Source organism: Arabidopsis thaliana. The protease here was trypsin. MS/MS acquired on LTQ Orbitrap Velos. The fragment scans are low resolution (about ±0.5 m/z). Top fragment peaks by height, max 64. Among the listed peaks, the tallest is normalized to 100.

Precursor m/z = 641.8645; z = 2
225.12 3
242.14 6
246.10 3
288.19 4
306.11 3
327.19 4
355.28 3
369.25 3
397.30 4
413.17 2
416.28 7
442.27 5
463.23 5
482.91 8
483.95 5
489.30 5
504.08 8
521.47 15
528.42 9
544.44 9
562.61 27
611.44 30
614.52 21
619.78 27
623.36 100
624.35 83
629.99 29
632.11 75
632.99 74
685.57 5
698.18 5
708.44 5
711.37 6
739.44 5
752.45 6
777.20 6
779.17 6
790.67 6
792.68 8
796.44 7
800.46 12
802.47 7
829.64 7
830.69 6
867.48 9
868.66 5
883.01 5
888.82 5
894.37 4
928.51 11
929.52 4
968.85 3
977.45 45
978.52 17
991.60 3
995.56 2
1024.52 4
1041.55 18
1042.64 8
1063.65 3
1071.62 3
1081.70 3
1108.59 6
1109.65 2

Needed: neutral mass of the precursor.
That works out to 1281.714 Da: (m/z − 1.00728) × 2.

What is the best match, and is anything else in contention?
LQLQQQQQLR [0.99]

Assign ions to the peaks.
288.19	y2 +LR
416.28	y3 +Q
544.44	y4 +Q
800.46	y6 +QQ
928.51	y7 +Q
1041.55	y8 +L
521.47	y8^2
242.14	b2 +LQ
355.28	b3 +L
611.44	b5 +QQ
739.44	b6 +Q
867.48	b7 +Q
995.56	b8 +Q
1108.59	b9 +L
1024.52	y8-NH3
225.12	b2-NH3
977.45	b8-H2O
327.19	a3
868.66	b7 iso1
929.52	y7 iso1
1042.64	y8 iso1
1109.65	b9 iso1